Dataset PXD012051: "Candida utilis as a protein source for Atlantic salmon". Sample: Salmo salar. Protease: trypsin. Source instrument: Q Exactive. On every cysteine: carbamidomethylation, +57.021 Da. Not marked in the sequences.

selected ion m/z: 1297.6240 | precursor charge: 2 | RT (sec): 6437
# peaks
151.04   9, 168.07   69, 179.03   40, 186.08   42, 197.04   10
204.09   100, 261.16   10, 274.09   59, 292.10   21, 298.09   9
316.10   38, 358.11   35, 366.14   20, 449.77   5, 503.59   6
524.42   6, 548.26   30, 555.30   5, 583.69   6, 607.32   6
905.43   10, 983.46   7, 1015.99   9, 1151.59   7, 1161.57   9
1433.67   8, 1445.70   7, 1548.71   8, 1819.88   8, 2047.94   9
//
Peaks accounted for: {"261.16": "y_2", "905.43": "y_8", "1433.67": "y_12", "1548.71": "y_13", "548.26": "b_5", "1161.57": "b_10", "1445.70": "b_12"}
Rank 1: FSVVDQEKIDHFMLELDGTENK (0.90)
Modifications: none
Calculated mass: 2593.2370 Da
Precursor mass error: -1.4 ppm
Explained intensity: 14%
Cleavages seen: 6 of 21